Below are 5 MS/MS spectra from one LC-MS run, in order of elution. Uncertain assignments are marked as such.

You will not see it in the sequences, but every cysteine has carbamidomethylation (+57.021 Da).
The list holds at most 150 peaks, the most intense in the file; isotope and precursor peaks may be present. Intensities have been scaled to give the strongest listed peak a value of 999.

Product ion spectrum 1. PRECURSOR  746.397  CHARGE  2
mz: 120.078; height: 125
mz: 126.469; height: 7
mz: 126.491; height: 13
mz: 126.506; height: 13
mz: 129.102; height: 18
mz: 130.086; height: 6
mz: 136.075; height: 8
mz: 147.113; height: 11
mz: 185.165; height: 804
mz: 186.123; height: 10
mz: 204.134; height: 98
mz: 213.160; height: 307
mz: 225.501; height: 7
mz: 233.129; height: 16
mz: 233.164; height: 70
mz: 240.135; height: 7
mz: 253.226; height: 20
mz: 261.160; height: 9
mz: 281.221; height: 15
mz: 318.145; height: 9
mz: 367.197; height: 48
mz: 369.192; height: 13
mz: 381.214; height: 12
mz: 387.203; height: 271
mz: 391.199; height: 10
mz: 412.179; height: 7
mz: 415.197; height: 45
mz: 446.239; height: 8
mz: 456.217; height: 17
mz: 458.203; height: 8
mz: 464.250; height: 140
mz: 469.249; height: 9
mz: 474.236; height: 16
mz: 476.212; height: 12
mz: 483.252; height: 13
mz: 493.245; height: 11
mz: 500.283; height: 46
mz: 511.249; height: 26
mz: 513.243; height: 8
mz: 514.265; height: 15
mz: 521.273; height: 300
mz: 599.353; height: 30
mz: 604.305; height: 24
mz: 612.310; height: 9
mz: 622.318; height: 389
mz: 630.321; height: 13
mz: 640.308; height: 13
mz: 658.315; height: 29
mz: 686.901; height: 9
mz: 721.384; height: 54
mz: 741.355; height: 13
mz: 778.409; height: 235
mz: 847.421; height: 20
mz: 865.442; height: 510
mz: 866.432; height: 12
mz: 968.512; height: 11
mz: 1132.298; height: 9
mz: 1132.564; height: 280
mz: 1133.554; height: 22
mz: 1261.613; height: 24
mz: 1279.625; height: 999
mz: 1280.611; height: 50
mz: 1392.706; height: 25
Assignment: VLFD(-18.01)GLSGVTGPYGK, 85%; other, 15%
PTMs: dehydration on D4 | Theoretical neutral mass: 1490.7769 Da | Backbone bonds with an ion: 13 of 14 | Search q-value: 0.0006
Peaks accounted for: 129.102 y1-H2O, 130.086 y1-NH3, 136.075 imm(Y), 147.113 y1, 185.165 a2, 186.123 y2-H2O, 204.134 y2, 213.160 b2, 233.164 int(LF-CO), 261.160 int(LF), 318.145 int(GPY), 367.197 y3, 415.197 int(LFD(-18.01)G), 446.239 y4-H2O, 464.250 y4, 514.265 b5, 521.273 y5, 604.305 y6-H2O, 622.318 y6, 721.384 y7, 778.409 y8, 865.442 y9, 1132.564 y12, 1261.613 y13-H2O, 1279.625 y13, 1392.706 y14

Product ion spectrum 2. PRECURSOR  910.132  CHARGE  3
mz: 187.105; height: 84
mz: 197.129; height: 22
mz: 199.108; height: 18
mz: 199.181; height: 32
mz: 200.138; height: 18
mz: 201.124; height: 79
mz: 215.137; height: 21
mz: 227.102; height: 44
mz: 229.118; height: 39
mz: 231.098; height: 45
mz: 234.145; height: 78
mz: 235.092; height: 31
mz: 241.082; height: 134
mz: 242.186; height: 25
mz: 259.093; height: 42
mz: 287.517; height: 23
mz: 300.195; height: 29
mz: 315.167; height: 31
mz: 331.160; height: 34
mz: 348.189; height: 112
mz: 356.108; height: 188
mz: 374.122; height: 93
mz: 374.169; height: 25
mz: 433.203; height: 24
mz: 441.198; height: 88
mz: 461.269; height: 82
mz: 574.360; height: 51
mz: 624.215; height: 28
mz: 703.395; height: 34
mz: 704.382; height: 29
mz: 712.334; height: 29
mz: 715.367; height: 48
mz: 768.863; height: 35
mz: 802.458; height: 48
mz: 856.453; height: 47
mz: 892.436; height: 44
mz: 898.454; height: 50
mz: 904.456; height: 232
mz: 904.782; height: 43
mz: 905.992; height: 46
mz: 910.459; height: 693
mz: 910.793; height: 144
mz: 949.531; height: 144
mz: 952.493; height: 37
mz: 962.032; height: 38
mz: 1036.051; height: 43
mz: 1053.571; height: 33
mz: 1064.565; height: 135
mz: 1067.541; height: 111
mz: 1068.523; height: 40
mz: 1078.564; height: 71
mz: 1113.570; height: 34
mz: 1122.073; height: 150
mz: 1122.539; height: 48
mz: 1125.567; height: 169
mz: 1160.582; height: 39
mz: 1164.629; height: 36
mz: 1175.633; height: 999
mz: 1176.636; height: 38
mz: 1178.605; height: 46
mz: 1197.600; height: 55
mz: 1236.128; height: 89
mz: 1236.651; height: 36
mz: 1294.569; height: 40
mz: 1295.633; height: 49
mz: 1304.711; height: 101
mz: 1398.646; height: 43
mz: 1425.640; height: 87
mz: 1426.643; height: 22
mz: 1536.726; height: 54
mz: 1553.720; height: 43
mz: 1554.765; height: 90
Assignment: EEDIDGFLVGGASLKPEFVEIINSK with a sodium ion in place of a proton (+21.982 Da); the site is not settled, 90%
Peaks accounted for: 199.108 int(PE-CO), 201.124 int(SL), 227.102 int(PE), 229.118 int(DI), 231.098 a2, 234.145 y2, 241.082 b2-H2O, 242.186 int(LK), 259.093 b2, 315.167 int(INS), 331.160 y3-NH3, 348.189 y3, 356.108 b3-H2O, 374.122 b3, 374.169 int(PEF), 461.269 y4, 574.360 y5, 624.215 b5, 703.395 y6, 715.367 int(PEFVEI), 768.863 b15-NH3²⁺, 802.458 y7, 904.456 p-NH3³⁺, 949.531 y8, 1078.564 y9, 1125.567 b21-H2O²⁺, 1175.633 y10, 1176.636 y10 13C, 1294.569 b13-H2O, 1425.640 b14, 1426.643 b14 13C, 1536.726 b15-NH3, 1553.720 b15

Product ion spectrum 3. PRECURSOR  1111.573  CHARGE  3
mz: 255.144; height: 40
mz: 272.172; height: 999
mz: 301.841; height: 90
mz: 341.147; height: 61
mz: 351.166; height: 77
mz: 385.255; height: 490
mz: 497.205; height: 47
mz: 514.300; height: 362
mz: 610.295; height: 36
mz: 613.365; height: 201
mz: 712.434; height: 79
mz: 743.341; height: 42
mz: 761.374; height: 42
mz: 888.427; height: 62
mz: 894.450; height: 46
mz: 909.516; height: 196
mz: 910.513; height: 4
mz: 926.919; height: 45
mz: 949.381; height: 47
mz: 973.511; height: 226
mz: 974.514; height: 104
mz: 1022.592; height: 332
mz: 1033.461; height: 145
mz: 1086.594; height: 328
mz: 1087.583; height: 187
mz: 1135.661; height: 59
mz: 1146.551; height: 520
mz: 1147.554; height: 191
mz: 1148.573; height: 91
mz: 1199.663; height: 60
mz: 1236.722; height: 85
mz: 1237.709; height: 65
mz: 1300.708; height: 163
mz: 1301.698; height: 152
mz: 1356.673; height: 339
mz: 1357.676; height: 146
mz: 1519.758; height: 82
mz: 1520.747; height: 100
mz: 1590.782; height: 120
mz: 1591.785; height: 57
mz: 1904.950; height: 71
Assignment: D(-18.01)GVPVSPFHDIPLYANAEQTILNM(+15.99)VVEIPR, 55%; DGVPVSPFHD(-18.01)IPLYANAEQTILNM(+15.99)VVEIPR, 25%; DGVPVS(-18.01)PFHDIPLYANAEQTILNM(+15.99)VVEIPR, 5%; other, 15%
Peaks accounted for, assuming the first: 255.144 y2-NH3, 272.172 y2, 351.166 b4, 385.255 y3, 514.300 y4, 610.295 int(PFHDI), 613.365 y5, 712.434 y6, 888.427 b17²⁺, 909.516 y8-CH4SO, 910.513 y8-CH4SO 13C, 973.511 y8, 974.514 y8 13C, 1022.592 y9-CH4SO, 1033.461 b10, 1086.594 y9, 1146.551 b11, 1147.554 b11 13C, 1199.663 y10, 1236.722 y11-CH4SO, 1300.708 y11, 1356.673 b13, 1357.676 b13 13C, 1519.758 b14, 1590.782 b15, 1591.785 b15 13C

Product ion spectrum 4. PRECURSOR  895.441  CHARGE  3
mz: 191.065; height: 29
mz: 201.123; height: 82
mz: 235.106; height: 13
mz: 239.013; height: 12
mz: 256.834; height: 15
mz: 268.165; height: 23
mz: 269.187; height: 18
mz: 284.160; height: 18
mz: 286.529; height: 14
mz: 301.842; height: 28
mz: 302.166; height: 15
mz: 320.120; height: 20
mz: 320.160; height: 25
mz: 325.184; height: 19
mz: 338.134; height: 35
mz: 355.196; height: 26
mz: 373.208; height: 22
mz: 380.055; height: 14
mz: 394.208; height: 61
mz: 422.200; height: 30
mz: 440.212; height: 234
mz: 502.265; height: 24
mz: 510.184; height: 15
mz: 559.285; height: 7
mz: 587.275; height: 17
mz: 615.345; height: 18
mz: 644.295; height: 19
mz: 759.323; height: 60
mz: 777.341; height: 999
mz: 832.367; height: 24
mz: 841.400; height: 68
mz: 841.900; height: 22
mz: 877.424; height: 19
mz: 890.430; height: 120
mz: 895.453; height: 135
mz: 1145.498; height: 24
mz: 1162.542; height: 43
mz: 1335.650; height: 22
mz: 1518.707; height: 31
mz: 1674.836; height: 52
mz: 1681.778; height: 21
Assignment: TVTAFIDQGLDDKNYIIPGLGDFGD, 90%
PTMs: none | Theoretical neutral mass: 2683.3017 Da | Backbone bonds with an ion: 9 of 24 | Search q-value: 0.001
Peaks accounted for: 191.065 y2, 201.123 b2, 268.165 int(IPG), 284.160 b3-H2O, 302.166 b3, 320.120 y3-H2O, 320.160 int(TAF), 325.184 int(PGLG), 338.134 y3, 355.196 b4-H2O, 373.208 b4, 440.212 int(PGLGD), 502.265 b5-H2O, 510.184 y5, 615.345 b6-H2O, 759.323 y8-H2O, 777.341 y8, 841.400 b15²⁺, 841.900 b15²⁺ 13C, 890.430 y9, 1681.778 b15

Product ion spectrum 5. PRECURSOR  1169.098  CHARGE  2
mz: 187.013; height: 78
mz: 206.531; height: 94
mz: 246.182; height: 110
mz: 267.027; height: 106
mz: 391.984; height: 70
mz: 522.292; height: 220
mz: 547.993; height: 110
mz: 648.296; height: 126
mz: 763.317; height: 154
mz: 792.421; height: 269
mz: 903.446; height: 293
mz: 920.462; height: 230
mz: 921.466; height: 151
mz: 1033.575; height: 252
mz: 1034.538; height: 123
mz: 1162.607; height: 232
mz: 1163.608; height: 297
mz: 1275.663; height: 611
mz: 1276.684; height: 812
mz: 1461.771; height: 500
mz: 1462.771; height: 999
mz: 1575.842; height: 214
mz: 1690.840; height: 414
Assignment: DLGGGTFDISVLEIQNGVFEVK, 90%
PTMs: none | Theoretical neutral mass: 2336.1900 Da | Backbone bonds with an ion: 8 of 21 | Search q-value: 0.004
Peaks accounted for: 246.182 y2, 522.292 y4, 648.296 b7, 763.317 b8, 792.421 y7, 903.446 y8-NH3, 1033.575 y9, 1162.607 y10, 1163.608 y10 13C, 1461.771 y13

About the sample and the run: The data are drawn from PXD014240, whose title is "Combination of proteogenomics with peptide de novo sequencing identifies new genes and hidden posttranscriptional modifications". The sample derives from Sordaria macrospora. Conditions of this sample: strain: R19027 (wild type); genotype: wild type; genome: PRJNA391581; material: mycelium; time: 7 days; medium: BMM liquid medium; method: trypsin digestion, pH 8. Cleaved with trypsin.